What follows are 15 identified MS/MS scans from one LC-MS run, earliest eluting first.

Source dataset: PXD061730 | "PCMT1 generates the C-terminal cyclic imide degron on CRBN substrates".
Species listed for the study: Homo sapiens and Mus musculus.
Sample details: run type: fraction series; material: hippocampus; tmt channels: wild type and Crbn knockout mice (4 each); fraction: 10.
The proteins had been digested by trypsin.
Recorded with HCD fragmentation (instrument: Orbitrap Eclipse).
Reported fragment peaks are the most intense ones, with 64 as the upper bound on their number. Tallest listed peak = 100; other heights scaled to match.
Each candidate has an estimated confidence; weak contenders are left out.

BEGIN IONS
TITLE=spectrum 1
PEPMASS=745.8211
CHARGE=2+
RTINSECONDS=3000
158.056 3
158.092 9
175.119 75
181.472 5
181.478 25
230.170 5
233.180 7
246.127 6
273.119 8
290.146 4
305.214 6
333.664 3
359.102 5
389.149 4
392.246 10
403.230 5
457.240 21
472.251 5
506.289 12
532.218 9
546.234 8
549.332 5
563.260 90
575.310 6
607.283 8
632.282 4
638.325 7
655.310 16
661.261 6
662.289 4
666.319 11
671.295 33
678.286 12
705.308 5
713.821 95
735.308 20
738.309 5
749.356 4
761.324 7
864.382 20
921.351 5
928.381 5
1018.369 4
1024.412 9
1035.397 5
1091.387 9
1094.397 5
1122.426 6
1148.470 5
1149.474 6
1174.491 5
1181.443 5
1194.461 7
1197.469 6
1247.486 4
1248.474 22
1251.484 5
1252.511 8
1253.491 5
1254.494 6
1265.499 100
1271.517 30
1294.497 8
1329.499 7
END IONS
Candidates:
- [+304.2071]-SNC[+57.0215]M[+15.9949]DC[+57.0215]LDR (confidence 99%)
Peak identities: y1-NH3 158.092; y1 175.119; y2-NH3 273.119; y2 290.146; whole tag 305.214; internal-DC[+57.0215]L 389.149; b1 392.246; y3 403.230; b2 506.289; y4-NH3 546.234; y4 563.260; a3 638.325; y5-NH3 661.261; b3 666.319; y5 678.286; precursor-CH4SO++ 713.821; b4-CH4SO 749.356; y6-CH4SO 761.324; b5-CH4SO 864.382; y7-CH4SO 921.351; b5 928.381; b6-CH4SO 1024.412; y8-CH4SO 1035.397

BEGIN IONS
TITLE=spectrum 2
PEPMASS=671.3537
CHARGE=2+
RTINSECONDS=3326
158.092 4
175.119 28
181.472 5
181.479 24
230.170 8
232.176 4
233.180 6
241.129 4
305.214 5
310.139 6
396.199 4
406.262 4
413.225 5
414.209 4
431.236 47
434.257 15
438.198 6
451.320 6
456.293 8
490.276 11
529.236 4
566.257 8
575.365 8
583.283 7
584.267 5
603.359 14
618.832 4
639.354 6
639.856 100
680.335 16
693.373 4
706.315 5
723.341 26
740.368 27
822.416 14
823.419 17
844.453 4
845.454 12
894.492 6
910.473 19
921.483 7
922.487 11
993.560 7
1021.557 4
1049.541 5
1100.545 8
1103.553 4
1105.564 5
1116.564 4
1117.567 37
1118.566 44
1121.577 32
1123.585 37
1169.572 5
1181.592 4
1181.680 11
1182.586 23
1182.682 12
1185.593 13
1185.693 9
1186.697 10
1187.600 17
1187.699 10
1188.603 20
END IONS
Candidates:
- [+304.2071]-ETGTEVVM[+15.9949]R (confidence 90%)
Peak identities: y1-NH3 158.092; y1 175.119; whole tag 305.214; a1 406.262; b1 434.257; y4-CH4SO 456.293; precursor-CH4SO++ 639.354; b4 693.373; b5 822.416; y8-CH4SO 844.453; b6 921.483

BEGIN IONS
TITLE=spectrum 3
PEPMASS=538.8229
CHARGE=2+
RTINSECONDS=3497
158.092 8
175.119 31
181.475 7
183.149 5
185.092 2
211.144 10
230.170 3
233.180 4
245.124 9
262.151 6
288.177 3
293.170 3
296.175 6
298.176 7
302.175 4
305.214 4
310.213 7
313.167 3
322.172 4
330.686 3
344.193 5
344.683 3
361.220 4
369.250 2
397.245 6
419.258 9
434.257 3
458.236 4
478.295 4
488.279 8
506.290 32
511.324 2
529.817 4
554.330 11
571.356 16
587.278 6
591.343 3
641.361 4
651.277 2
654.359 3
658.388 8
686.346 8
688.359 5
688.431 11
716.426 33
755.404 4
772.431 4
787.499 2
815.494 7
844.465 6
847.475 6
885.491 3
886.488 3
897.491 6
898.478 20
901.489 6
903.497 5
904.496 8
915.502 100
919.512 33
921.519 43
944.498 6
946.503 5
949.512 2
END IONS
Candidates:
- [+304.2071]-NSPLVSR (confidence 99%)
Peak identities: y1-NH3 158.092; y1 175.119; y2-NH3 245.124; y2 262.151; internal-SPL 298.176; whole tag 305.214; internal-PLV 310.213; y3-NH3 344.193; y3 361.220; internal-SPLV 397.245; b1 419.258; a2 478.295; b2-H2O 488.279; b2 506.290; precursor-H2O++ 529.817; y5-NH3 554.330; y5 571.356; y6-NH3 641.361; y6 658.388; a4 688.431; b4 716.426; a5 787.499; b5 815.494

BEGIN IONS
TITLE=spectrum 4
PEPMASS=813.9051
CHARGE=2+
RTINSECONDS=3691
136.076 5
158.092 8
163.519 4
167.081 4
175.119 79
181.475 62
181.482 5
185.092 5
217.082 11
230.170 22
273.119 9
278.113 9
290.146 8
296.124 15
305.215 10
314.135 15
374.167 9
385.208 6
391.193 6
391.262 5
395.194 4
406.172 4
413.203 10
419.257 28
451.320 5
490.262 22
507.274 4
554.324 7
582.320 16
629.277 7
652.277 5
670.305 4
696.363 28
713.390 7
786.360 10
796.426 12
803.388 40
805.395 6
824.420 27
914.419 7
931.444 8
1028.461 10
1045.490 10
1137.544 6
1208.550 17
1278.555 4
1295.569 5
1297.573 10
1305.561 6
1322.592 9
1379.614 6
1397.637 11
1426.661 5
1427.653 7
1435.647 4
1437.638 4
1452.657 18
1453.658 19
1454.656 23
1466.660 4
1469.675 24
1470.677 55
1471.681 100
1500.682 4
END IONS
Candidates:
- [+304.2071]-NYNQPSEVTDR (confidence 99%)
Peak identities: imm(Y) 136.076; y1-NH3 158.092; internal-PS-H2O 167.081; y1 175.119; internal-PS 185.092; internal-SE 217.082; y2-NH3 273.119; internal-YN 278.113; y2 290.146; internal-PSE-H2O 296.124; whole tag 305.215; internal-PSE 314.135; y3-NH3 374.167; y3 391.193; a1 391.262; internal-YNQ 406.172; internal-PSEV 413.203; b1 419.257; y4 490.262; a2 554.324; b2 582.320; internal-PSEVTD 629.277; b3 696.363; y7-NH3 786.360; a4 796.426; y7 803.388; precursor-NH3++ 805.395; b4 824.420; y8-NH3 914.419; y8 931.444; y9-NH3 1028.461; y9 1045.490; b7 1137.544; y10 1208.550

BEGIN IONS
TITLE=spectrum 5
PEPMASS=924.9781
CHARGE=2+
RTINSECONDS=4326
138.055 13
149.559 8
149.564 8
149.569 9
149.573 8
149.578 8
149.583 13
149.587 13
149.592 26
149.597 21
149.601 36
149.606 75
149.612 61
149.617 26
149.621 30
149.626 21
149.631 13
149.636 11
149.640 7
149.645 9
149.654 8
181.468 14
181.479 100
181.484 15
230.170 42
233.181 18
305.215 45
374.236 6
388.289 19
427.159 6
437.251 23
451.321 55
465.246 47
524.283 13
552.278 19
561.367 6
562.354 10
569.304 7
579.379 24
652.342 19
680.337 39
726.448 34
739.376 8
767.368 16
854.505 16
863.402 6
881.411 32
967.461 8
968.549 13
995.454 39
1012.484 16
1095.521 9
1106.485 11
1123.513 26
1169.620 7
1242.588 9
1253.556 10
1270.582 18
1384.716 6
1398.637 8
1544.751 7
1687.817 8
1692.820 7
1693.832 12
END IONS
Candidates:
- [+304.2071]-C[+57.0215]SQSNNQFQK[+304.2071] (confidence 99%)
Peak identities: whole tag 305.215; a1 437.251; y1 451.321; b1 465.246; a2 524.283; b2 552.278; y2-H2O 561.367; y2-NH3 562.354; y2 579.379; a3 652.342; b3 680.337; y3 726.448; a4 739.376; b4 767.368; y4 854.505; b5-H2O 863.402; b5 881.411; a6 967.461; y5 968.549; b6 995.454; a7 1095.521; b7-NH3 1106.485; b7 1123.513; y7 1169.620; a8 1242.588; b8-NH3 1253.556; b8 1270.582; y9 1384.716; b9 1398.637

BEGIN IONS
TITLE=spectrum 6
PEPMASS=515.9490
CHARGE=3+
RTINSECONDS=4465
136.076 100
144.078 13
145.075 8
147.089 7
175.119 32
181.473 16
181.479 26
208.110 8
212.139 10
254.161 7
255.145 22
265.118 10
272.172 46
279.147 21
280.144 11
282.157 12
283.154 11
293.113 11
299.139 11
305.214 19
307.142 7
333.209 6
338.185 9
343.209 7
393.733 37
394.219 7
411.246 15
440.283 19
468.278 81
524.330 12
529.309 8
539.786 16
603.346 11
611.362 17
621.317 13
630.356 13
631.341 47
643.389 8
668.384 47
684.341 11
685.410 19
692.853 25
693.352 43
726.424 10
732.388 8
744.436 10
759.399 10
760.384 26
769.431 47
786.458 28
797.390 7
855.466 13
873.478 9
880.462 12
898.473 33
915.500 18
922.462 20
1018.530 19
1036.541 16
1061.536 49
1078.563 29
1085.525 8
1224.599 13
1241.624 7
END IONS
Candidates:
- [+304.2071]-YYETGSIRPR (confidence 99%)
Peak identities: imm(Y) 136.076; y1 175.119; y2-H2O 254.161; y2-NH3 255.145; internal-YE-CO 265.118; y2 272.172; internal-YE 293.113; whole tag 305.214; y6++ 343.209; y7++ 393.733; y3-NH3 411.246; a1 440.283; b1 468.278; y4-NH3 524.330; y9++ 539.786; a2 603.346; y5-NH3 611.362; b2 631.341; y6-NH3 668.384; y6 685.410; a3 732.388; b3 760.384; y7-NH3 769.431; y7 786.458; y8-NH3 898.473; y8 915.500; y9-NH3 1061.536; y9 1078.563

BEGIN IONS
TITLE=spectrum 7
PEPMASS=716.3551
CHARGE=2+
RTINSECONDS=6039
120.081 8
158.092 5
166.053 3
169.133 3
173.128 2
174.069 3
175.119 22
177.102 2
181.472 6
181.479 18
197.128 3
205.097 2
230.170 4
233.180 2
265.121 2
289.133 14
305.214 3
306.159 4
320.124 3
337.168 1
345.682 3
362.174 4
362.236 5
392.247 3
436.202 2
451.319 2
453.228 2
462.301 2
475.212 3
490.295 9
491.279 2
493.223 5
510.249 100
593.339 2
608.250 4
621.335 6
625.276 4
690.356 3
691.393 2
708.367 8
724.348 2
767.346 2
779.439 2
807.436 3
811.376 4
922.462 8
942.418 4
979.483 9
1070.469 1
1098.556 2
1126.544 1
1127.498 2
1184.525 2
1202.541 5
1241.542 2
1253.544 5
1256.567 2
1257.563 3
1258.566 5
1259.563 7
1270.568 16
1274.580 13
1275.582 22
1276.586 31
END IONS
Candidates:
- [+304.2071]-GQMSVDGFMR (confidence 99%)
Peak identities: imm(F) 120.081; y1-NH3 158.092; y1 175.119; internal-GF-CO 177.102; internal-GF 205.097; y2-NH3 289.133; whole tag 305.214; y2 306.159; internal-DGF 320.124; b1 362.236; y3-NH3 436.202; y3 453.228; a2 462.301; b2 490.295; y4-NH3 493.223; y4 510.249; a3 593.339; y5-NH3 608.250; b3 621.335; y5 625.276; b4-H2O 690.356; b4 708.367; y6 724.348; a5 779.439; b5 807.436; y7 811.376; b6 922.462; y8 942.418; b7 979.483; y9 1070.469; a8 1098.556; b8 1126.544

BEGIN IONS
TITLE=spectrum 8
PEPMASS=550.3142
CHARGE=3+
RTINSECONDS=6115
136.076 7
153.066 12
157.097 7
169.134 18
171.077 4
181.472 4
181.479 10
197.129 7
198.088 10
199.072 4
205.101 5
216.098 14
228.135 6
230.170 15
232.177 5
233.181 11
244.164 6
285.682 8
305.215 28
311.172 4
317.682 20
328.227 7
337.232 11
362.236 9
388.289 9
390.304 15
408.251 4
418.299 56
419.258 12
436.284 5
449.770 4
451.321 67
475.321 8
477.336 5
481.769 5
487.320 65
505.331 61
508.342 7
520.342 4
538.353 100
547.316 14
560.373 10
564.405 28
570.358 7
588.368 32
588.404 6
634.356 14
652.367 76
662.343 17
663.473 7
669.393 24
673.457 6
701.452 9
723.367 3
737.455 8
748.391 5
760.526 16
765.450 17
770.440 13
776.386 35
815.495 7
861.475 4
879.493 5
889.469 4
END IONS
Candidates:
- [+304.2071]-LSM[+15.9949]INTMSK[+304.2071] (confidence 99%)
Peak identities: internal-NT-H2O 198.088; internal-NT 216.098; internal-IN 228.135; whole tag 305.215; a1 390.304; b1 418.299; y1 451.321; a2 477.336; b2-H2O 487.320; b2 505.331; y2-H2O 520.342; y2 538.353; b3-CH4SO 588.368; b3-H2O 634.356; b3 652.367; y3 669.393; b4-CH4SO 701.452; a4 737.455; b4 765.450; y4 770.440; b5-CH4SO 815.495; b5-H2O 861.475; b5 879.493

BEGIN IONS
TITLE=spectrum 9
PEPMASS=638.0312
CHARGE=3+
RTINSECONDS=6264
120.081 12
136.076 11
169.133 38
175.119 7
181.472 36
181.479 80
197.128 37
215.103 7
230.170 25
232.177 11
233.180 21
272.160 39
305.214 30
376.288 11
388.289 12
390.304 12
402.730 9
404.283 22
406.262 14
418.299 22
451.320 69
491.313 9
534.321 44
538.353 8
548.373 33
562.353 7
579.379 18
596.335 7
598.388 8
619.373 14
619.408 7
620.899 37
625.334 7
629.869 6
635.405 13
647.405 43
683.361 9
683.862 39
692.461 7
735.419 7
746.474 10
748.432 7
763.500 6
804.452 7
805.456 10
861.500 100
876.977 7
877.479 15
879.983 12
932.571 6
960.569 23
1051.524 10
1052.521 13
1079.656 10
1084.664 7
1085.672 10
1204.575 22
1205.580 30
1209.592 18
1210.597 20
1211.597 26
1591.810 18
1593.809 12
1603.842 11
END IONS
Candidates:
- [+304.2071]-VSQQGMDVALQK[+304.2071] (confidence 99%)
Peak identities: whole tag 305.214; a1 376.288; b1 404.283; y1 451.320; b2 491.313; y2-NH3 562.353; y2 579.379; b3 619.373; y3 692.461; y4-NH3 746.474; y4 763.500; b5 804.452; y6-NH3 960.569

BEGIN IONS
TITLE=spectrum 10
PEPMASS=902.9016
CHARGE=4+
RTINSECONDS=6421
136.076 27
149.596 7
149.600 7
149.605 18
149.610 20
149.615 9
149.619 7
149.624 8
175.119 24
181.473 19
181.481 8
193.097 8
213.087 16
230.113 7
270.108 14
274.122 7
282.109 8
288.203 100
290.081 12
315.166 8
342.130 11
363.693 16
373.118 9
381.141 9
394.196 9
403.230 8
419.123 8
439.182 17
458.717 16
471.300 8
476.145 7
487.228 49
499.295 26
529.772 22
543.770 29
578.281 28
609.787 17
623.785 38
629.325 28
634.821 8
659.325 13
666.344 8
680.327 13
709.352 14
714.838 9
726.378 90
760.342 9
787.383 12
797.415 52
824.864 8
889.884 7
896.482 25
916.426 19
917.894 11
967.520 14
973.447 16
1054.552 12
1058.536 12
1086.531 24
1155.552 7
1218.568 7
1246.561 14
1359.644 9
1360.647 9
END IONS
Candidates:
- [+304.2071]-GHC[+57.0215]QEGLC[+57.0215]IC[+57.0215]EEGYQGPDC[+57.0215]SAVAPPEDLR (confidence 99%)
Peak identities: imm(Y) 136.076; y1 175.119; internal-PD 213.087; internal-GPD 270.108; internal-LC[+57.0215] 274.122; y2 288.203; internal-C[+57.0215]E 290.081; y5++ 315.166; internal-PED 342.130; y6++ 363.693; internal-PDC[+57.0215] 373.118; b4++ 394.196; y3 403.230; internal-C[+57.0215]EE 419.123; internal-PPED 439.182; b5++ 458.717; a2 471.300; internal-C[+57.0215]EEG 476.145; b6++ 487.228; b2 499.295; b7++ 543.770; b8++ 623.785; y5 629.325; b3 659.325; b9++ 680.327; y6-NH3 709.352; y6 726.378; b10++ 760.342; b4 787.383; y7 797.415; b11++ 824.864; y8 896.482; b5 916.426; b13++ 917.894; y9 967.520; b6 973.447; y10 1054.552; a7 1058.536; b7 1086.531; a8 1218.568; b8 1246.561; b9 1359.644; b9 isotope 1360.647

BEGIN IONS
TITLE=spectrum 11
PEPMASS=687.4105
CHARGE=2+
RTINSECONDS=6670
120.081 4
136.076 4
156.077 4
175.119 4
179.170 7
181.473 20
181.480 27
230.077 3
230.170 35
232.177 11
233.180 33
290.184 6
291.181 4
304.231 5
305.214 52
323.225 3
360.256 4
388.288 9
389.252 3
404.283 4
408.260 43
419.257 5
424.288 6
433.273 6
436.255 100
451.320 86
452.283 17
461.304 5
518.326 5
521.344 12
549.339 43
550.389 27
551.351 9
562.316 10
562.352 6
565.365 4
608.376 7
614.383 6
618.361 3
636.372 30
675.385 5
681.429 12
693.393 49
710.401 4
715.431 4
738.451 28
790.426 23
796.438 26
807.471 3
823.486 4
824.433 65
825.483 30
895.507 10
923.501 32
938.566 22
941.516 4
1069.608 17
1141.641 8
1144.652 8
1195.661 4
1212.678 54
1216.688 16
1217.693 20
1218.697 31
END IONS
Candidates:
- [+304.2071]-MLSGMVK[+304.2071] (confidence 99%)
Peak identities: whole tag 305.214; a1 408.260; b1 436.255; y1 451.320; a2 521.344; b2 549.339; y2 550.389; a3 608.376; b3-H2O 618.361; b3 636.372; b4-H2O 675.385; y3 681.429; b4 693.393; y4 738.451; a5 796.438; y5-H2O 807.471; b5 824.433; y5 825.483; a6 895.507; b6 923.501; y6 938.566

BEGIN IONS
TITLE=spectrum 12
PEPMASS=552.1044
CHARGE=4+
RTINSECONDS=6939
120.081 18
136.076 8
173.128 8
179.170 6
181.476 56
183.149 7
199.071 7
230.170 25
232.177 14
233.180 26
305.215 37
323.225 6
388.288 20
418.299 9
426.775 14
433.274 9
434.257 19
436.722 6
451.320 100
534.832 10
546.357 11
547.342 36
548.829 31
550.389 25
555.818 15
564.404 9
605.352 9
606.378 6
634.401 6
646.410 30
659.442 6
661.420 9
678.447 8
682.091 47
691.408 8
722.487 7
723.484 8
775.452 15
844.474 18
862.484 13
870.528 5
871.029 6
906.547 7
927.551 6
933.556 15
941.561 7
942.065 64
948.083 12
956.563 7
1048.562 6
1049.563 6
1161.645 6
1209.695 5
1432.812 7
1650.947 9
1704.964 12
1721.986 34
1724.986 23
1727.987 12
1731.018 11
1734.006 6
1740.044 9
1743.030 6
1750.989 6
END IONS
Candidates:
- [+304.2071]-K[+304.2071]DEEVLK[+304.2071]K[+304.2071] (confidence 90%)
Peak identities: whole tag 305.215; b2++ 426.775; y1 451.320; b4++ 555.818; b5++ 605.352; b5 1209.695

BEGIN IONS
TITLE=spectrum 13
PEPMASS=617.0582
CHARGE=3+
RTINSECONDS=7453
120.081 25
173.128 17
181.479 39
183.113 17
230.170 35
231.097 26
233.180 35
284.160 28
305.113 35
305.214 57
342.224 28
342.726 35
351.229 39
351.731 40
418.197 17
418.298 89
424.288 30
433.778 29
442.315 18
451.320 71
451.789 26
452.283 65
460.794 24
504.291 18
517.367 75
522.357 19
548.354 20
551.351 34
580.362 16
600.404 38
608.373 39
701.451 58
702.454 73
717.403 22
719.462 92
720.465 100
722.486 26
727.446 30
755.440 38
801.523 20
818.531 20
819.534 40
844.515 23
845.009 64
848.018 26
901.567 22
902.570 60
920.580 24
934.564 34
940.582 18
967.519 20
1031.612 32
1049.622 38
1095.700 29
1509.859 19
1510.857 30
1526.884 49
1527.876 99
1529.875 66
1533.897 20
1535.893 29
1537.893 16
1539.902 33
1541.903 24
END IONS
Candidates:
- [+304.2071]-IC[+57.0215]RPLLIVEK[+304.2071] (confidence 90%)
Peak identities: whole tag 305.214; b1 418.298; y1 451.320; y2 580.362; b3-NH3 717.403
Likely also present: [+304.2071]-FVGFPDK[+304.2071]K[+304.2071]/3 at m/z 617.38, with b2 551.351; b3 608.373; b4 755.440; b6 967.519; y4 1095.700

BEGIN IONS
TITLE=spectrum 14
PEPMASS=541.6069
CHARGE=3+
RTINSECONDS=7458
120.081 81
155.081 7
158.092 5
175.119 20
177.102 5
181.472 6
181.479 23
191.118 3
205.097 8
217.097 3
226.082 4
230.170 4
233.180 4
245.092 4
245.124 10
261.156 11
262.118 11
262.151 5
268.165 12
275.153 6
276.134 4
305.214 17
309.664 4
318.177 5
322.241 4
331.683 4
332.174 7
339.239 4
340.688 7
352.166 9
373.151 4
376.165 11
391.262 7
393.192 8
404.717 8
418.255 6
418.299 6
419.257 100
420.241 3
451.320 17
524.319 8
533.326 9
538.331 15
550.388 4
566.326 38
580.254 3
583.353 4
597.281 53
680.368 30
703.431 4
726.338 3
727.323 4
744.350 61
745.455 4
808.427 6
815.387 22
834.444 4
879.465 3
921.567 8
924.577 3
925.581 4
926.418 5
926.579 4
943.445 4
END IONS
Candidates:
- [+304.2071]-NFNQAFGFMSR (confidence 99%)
Peak identities: imm(F) 120.081; y1-NH3 158.092; y1 175.119; internal-FG-CO 177.102; internal-FG 205.097; y2-NH3 245.124; y4-NH3++ 262.118; y2 262.151; internal-AFG 276.134; whole tag 305.214; internal-FGF 352.166; y3-NH3 376.165; a1 391.262; y3 393.192; b1 419.257; a2 538.331; b2 566.326; y5-NH3 580.254; y5 597.281; b3 680.368; y6-H2O 726.338; y6-NH3 727.323; y6 744.350; b4 808.427; y7 815.387; b5 879.465; y8-NH3 926.418; y8 943.445

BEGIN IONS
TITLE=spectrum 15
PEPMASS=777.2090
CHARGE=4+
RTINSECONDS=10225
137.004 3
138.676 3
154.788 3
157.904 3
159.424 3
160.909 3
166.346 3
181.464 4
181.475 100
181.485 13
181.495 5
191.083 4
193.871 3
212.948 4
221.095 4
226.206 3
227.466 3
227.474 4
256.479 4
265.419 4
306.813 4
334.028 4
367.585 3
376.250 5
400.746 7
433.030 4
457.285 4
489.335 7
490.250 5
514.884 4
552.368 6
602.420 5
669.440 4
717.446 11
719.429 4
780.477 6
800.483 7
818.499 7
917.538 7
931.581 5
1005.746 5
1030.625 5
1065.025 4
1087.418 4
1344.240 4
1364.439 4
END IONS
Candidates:
- [+304.2071]-ALLDTLQLGPDALTVHLIHEVTK[+304.2071] (confidence 90%)
Peak identities: b1 376.250; b2 489.335; y2 552.368; b3 602.420; b4 717.446; y4 780.477; b5-H2O 800.483; b5 818.499; y5 917.538; b6 931.581; y6 1030.625